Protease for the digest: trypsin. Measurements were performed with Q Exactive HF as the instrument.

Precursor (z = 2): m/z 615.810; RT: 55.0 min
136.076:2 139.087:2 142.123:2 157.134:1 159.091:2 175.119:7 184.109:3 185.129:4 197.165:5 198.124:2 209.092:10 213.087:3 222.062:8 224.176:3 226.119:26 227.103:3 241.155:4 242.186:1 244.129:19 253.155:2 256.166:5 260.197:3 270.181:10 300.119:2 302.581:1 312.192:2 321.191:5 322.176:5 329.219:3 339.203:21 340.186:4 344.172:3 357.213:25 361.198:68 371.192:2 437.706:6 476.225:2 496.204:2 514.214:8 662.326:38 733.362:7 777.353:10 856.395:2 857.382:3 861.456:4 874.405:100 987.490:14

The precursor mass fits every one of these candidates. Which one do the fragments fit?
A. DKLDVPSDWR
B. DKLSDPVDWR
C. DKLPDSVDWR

Choose C, DKLPDSVDWR. The number of matched b and y ions is 8 for A, 8 for B and 10 for C.

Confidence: high, 99%
Fragment annotation: y1 175.12, y2 361.20, y3 476.23, y5 662.33, y6 777.35, y7 874.41, y7++ 437.71, y8 987.49, b2 244.13, b3 357.21, y2-NH3 344.17, y7-H2O 856.40, y7-NH3 857.38, b2-H2O 226.12, b2-NH3 227.10, b3-H2O 339.20, b3-NH3 340.19, a3 329.22, PD internal 213.09, KL internal 242.19, PDS internal 300.12, PDSVD internal 514.21, imm(W) 159.09